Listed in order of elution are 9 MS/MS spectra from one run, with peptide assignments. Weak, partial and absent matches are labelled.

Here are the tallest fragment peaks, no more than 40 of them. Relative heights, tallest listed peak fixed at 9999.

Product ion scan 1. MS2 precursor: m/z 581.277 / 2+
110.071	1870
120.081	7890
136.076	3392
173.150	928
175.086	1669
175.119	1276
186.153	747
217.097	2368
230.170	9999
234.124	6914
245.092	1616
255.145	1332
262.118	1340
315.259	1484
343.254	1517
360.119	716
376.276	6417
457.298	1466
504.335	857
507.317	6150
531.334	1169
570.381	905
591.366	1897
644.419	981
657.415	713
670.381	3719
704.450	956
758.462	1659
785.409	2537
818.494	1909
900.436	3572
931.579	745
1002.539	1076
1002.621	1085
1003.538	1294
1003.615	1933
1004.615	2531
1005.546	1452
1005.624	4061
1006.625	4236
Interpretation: NFDDYMK[+229.1629] - 99%
Labelled peaks: 120.081 imm F; 136.076 imm Y; 230.170 tag ion; 234.124 a2; 245.092 b2-NH3; 262.118 b2; 360.119 b3-NH3; 376.276 y1; 507.317 y2; 670.381 y3; 785.409 y4; 900.436 y5

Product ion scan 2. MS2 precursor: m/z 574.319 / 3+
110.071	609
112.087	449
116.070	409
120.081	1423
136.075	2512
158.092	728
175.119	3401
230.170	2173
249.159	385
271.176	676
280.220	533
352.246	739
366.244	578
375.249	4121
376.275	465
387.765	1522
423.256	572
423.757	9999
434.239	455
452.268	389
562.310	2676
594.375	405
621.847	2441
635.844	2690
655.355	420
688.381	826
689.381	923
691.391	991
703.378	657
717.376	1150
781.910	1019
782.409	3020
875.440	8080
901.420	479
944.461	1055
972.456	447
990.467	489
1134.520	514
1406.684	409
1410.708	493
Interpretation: [+229.1629]-K[+229.1629]GSN[+0.9840]GYGFYLR - 99%
Labelled peaks: 112.087 imm R-NH3; 120.081 imm F; 136.075 imm Y; 158.092 y1-NH3; 175.119 y1; 230.170 tag ion; 271.176 y2-NH3; 366.244 b3^2; 423.757 b4^2; 434.239 y3-NH3; 452.268 b5^2; 562.310 b7^2; 635.844 b8^2; 655.355 y5; 717.376 b9^2; 875.440 y7; 990.467 y8; 1134.520 y10

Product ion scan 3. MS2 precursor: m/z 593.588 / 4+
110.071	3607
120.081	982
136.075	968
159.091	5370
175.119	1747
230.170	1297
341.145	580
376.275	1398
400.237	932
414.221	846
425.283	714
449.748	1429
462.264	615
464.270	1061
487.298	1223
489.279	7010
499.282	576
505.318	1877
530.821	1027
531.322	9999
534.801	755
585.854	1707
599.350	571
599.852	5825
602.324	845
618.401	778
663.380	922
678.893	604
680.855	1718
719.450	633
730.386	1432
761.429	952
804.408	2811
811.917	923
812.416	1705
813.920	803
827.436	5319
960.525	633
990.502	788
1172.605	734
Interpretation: RQSLIYHVASQQIQTLEK[+229.1629] - 90%
Labelled peaks: 110.071 imm H; 136.075 imm Y; 230.170 tag ion; 376.275 y1; 449.748 b7^2; 499.282 b8^2; 505.318 y2; 534.801 b9^2; 599.852 y8-H2O^2; 618.401 y3; 678.893 y10-H2O^2; 719.450 y4; 761.429 b6

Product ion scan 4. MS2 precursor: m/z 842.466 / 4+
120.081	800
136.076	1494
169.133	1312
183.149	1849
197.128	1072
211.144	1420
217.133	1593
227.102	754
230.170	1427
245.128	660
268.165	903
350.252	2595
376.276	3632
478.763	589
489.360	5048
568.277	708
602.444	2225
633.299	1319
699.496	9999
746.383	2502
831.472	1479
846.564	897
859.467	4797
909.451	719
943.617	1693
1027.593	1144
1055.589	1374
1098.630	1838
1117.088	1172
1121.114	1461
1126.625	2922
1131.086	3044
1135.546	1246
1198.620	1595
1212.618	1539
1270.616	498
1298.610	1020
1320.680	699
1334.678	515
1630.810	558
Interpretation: FAREEIIPVAPEYDK[+229.1629]SGEYPFPLIK[+229.1629] - 99%
Labelled peaks: 120.081 imm F; 136.076 imm Y; 169.133 PV-CO internal; 183.149 IP-CO internal; 197.128 PV internal; 211.144 IP internal; 217.133 PF-CO internal; 227.102 PE internal; 230.170 tag ion; 245.128 PF internal; 268.165 PVA internal; 350.252 y4^2; 376.276 y1; 478.763 b8^2; 489.360 y2; 602.444 y3; 633.299 b5; 699.496 y4; 746.383 b6; 831.472 a7; 846.564 y5; 859.467 b7; 943.617 y6; 1027.593 a9; 1055.589 b9; 1098.630 a10; 1121.114 y15^2; 1126.625 b10; 1131.086 b18^2; 1212.618 b19^2; 1334.678 b21^2; 1630.810 b14

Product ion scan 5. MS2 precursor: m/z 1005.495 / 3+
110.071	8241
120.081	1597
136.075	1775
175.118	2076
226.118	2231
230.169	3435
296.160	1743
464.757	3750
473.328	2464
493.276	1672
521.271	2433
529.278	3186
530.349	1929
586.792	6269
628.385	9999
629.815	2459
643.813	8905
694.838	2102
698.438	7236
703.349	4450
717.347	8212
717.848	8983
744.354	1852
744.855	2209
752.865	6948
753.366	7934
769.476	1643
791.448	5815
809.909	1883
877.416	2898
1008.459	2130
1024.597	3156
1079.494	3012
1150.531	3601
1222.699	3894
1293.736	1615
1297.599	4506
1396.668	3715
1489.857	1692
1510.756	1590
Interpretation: [+229.1629]-AVLDYHEDNFAIVFAAMGVNMETAR picked at isotope +1 - 99%
Labelled peaks: 110.071 imm H; 120.081 imm F; 136.075 imm Y; 175.118 y1; 230.169 tag ion; 464.757 b6^2; 529.278 b7^2; 586.792 b8^2; 628.385 b4; 643.813 b9^2; 717.347 b10^2; 717.848 b10^2+i; 744.354 b11-NH3^2; 744.855 b11-NH3^2+i; 752.865 b11^2; 753.366 b11^2+i; 791.448 b5; 877.416 y8; 1008.459 y9; 1079.494 y10; 1150.531 y11; 1297.599 y12; 1396.668 y13

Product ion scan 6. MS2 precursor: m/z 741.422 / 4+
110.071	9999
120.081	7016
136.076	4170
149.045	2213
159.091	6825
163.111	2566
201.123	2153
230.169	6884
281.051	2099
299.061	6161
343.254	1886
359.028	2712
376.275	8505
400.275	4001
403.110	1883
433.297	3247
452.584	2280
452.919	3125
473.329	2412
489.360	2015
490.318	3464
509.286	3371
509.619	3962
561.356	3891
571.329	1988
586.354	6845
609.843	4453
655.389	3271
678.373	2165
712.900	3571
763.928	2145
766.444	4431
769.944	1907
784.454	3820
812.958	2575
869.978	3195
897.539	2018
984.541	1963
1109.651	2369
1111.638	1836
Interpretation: [+229.1629]-AVWPTLVDINSLDSLTEAYK[+229.1629]LR - 90%
Termini: one end was not made by the enzyme
Labelled peaks: 136.076 imm Y; 159.091 imm W; 230.169 tag ion; 400.275 b2; 586.354 b3; 655.389 y9^2; 712.900 y10^2; 766.444 b5-H2O; 784.454 b5; 812.958 y12^2; 869.978 y13^2; 897.539 b6; 1109.651 y7; 1111.638 b8

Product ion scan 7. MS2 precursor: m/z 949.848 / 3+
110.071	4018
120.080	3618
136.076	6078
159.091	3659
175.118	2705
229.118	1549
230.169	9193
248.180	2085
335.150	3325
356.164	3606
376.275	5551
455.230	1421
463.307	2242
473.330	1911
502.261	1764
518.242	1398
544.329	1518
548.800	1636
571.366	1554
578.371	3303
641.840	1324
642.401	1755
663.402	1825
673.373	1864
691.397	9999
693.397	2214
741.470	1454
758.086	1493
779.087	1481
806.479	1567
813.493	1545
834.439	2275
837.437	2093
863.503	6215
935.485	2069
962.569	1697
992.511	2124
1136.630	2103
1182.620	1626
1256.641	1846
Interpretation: [+229.1629]-LQFSYVEC[+57.0215]LLYSFHQ[+0.9840]LGRK[+229.1629] - 35% or [+229.1629]-ILDIGLAYVNHLVERGEYDMAAR - 15% or [+229.1629]-LQ[+0.9840]FSYVEC[+57.0215]LLYSFHQLGRK[+229.1629] - 10%
Labelled peaks for the first candidate: 110.071 imm H; 120.080 imm F; 136.076 imm Y; 230.169 tag ion; 376.275 y1; 1256.641 b8

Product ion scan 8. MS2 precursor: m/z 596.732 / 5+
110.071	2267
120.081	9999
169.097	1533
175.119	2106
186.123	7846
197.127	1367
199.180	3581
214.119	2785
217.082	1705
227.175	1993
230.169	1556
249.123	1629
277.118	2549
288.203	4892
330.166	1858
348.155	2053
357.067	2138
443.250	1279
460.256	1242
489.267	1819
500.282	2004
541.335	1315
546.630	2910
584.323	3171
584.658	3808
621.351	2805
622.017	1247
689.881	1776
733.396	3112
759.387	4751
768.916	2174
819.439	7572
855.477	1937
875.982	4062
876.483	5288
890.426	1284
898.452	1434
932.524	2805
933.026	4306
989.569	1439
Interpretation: NVFEALSELIILTASHC[+57.0215]LHGK[+229.1629]EIR - 99%
Labelled peaks: 110.071 imm H; 120.081 imm F; 175.119 y1; 186.123 a2; 199.180 LI-CO internal; 214.119 b2; 217.082 SE internal; 227.175 LI internal; 230.169 tag ion; 249.123 FE-CO internal; 277.118 FE internal; 288.203 y2; 330.166 LSE internal; 348.155 FEA internal; 443.250 LSEL internal; 460.256 y9^3; 489.267 y10^3; 541.335 y7^2; 546.630 y12^3; 584.323 y13^3; 584.658 y13^3+i; 621.351 y8^2; 622.017 y14^3; 689.881 y9^2; 733.396 y10^2; 768.916 y11^2; 819.439 y12^2; 875.982 y13^2; 876.483 y13^2+i; 890.426 b8; 932.524 y14^2; 933.026 y14^2+i

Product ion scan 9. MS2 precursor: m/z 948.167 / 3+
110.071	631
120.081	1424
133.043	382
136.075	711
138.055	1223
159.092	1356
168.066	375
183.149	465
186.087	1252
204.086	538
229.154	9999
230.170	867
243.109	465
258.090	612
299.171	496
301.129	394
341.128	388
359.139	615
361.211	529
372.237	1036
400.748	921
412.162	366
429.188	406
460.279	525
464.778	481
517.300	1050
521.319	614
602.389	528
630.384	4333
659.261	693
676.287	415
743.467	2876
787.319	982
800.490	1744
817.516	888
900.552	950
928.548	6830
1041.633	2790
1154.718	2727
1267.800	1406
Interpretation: [+229.1629]-MVGLLGQILLPC[+57.0215]TWNQWNC[+57.0215]VPL picked at isotope +1 - 99%
Labelled peaks: 133.043 imm C(cam); 159.092 imm W; 186.087 GQ internal; 229.154 y2; 230.170 tag ion; 243.109 NQ internal; 258.090 PC[+57.0215] internal; 299.171 LGQ internal; 301.129 WN internal; 341.128 PC[+57.0215]T-H2O internal; 359.139 PC[+57.0215]T internal; 361.211 b1; 429.188 WNQ internal; 460.279 b2; 517.300 b3; 602.389 a4; 630.384 b4; 659.261 PC[+57.0215]TWN internal; 743.467 b5; 787.319 PC[+57.0215]TWNQ internal; 800.490 b6; 900.552 a7; 928.548 b7; 1041.633 b8; 1154.718 b9; 1267.800 b10

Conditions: The sample comes from Mus musculus. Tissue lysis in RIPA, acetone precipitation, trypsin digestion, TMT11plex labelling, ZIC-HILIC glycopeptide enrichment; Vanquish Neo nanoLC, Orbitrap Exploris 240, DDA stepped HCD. Protein cleavage by trypsin. Precursors were fragmented using HCD; instrument: Orbitrap Exploris 240.